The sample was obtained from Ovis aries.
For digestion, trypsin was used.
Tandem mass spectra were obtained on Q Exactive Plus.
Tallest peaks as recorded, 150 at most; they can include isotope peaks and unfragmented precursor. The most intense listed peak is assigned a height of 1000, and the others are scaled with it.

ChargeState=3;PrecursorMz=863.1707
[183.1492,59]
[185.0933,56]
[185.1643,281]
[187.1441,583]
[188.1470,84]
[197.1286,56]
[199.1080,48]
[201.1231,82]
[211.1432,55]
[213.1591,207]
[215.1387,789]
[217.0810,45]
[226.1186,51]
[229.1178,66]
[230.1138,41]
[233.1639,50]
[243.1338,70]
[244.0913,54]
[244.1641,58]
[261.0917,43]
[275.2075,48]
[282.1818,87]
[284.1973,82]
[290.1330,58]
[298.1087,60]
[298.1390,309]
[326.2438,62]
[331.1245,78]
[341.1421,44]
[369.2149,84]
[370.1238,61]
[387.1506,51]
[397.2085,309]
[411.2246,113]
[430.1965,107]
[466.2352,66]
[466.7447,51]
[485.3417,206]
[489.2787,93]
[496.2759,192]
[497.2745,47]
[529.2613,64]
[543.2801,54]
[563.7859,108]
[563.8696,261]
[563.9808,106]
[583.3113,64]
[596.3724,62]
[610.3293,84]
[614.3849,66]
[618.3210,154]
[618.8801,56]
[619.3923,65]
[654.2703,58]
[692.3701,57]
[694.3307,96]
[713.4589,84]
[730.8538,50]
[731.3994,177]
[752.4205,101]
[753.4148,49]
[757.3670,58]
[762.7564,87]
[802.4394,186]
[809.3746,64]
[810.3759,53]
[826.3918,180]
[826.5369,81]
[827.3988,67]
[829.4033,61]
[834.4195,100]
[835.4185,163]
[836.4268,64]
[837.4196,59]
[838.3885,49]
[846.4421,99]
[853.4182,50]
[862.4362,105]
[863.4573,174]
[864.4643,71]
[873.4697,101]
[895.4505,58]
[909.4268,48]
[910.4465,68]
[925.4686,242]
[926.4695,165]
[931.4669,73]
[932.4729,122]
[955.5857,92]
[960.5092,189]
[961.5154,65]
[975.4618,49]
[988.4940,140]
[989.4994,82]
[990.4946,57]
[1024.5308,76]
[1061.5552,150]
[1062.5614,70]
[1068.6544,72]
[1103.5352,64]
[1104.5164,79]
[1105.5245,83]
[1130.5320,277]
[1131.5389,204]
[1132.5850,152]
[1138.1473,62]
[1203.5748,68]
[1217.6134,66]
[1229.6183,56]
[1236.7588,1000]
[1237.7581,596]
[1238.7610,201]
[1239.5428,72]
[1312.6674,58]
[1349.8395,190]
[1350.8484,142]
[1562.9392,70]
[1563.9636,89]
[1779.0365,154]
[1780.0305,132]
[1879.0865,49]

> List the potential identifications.
TLVPAEVVSENVIPALELVEPIKK (confidence 0.99)

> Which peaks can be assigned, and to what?
275.21: y2 +KK; 485.34: y4 +PI; 614.38: y5 +E; 713.46: y6 +V; 826.54: y7 +L; 955.59: y8 +E; 1068.65: y9 +L; 1236.76: y11 +PA; 618.88: y11^2; 1349.84: y12 +I; 1562.94: y14 +NV; 1779.04: y16 +SE; 215.14: b2 +TL; 596.37: y5-H2O; 197.13: b2-H2O; 187.14: a2; 282.18: internal IPA; 298.14: internal PAE; 331.12: internal SEN; 397.21: internal VPAE; 411.22: internal PALE; 496.28: internal PAEVV; 583.31: internal PAEVVS; 188.15: a2+i; 497.27: internal PAEVV+i; 1237.76: y11+i; 1238.76: y11+2i; 1350.85: y12+i; 1780.03: y16+i
Probable second peptide in the scan: QEELGDLVDKEMAATSAAIEAATAR/3 at m/z 864.09, with 387.15: b3; 489.28: y5; 618.32: y6; 731.40: y7; 802.44: y8; 960.51: y10; 1061.56: y11